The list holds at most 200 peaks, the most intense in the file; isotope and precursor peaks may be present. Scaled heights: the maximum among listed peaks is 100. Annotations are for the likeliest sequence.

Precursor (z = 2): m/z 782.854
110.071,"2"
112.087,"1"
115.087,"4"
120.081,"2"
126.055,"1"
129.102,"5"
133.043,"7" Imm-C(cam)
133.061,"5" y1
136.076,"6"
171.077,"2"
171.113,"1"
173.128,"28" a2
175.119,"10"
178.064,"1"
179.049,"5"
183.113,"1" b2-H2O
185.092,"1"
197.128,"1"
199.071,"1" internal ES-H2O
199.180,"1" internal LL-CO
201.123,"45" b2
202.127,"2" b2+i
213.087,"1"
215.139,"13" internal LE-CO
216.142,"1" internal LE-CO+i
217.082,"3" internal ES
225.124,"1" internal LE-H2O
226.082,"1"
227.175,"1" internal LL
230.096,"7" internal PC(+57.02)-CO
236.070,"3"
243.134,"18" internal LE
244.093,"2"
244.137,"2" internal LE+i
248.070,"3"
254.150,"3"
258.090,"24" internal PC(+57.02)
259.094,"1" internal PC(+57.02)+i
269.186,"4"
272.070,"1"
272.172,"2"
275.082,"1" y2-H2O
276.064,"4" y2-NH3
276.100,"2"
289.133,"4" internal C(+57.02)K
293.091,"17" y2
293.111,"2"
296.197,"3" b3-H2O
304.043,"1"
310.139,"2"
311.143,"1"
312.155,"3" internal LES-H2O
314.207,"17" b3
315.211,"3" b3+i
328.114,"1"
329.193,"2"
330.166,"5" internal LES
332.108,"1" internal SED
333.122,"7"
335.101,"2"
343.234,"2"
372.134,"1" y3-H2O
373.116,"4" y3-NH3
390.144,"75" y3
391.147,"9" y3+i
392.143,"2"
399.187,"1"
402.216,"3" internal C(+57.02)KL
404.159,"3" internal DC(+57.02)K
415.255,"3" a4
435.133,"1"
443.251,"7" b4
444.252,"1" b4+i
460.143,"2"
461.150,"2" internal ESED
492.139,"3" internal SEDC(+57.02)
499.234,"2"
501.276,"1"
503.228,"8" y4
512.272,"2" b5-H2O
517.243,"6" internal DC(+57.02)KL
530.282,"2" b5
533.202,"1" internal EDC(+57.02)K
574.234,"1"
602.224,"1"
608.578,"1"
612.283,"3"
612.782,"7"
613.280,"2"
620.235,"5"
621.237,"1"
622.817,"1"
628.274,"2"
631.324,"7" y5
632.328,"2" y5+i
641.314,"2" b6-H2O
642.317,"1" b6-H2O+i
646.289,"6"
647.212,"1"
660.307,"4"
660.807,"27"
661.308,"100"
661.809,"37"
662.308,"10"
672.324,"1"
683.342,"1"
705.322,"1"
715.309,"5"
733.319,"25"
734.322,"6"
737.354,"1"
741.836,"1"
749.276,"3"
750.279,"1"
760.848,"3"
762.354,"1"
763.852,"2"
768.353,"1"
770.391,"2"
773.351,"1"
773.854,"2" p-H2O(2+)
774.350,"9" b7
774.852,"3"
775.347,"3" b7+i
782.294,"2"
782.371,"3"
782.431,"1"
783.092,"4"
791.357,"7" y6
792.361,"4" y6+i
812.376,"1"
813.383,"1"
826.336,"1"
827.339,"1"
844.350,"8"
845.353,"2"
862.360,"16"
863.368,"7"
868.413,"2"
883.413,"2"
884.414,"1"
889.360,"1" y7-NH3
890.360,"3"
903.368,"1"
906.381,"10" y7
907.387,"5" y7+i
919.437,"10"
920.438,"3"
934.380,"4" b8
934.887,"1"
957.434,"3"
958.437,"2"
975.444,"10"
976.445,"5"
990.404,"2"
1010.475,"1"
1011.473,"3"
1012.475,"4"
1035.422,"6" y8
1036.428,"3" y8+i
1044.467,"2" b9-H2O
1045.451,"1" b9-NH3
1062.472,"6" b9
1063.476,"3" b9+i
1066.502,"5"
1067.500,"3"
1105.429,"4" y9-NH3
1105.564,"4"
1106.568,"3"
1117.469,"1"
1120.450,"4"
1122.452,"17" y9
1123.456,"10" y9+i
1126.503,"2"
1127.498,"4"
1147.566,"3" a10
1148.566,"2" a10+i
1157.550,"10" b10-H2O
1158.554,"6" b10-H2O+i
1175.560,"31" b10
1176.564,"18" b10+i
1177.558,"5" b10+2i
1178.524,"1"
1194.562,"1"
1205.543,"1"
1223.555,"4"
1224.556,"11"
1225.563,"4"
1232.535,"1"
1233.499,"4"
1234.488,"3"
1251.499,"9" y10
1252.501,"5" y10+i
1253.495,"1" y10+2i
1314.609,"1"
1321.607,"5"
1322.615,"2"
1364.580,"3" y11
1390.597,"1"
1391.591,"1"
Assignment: SLLESEDC(+57.02)KLPC(+57.02)N
Probability: 99%
Intensity explained: 51% | Bonds covered: 11 of 12 | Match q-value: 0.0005 | From protein: Keratin, type I cuticular Ha4 (KRT34, O76011) | Position in protein: 358-370 | Peptide ends: one end was not made by the enzyme | Stretches of unproven order: S1-L2

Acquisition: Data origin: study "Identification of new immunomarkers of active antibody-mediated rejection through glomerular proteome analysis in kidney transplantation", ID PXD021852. Organism(s): Homo sapiens. Sample conditions: material: laser-microdissected glomeruli from FFPE kidney allograft biopsy. Digestion of the proteins employed trypsin. The measurements were made on Orbitrap Fusion Lumos.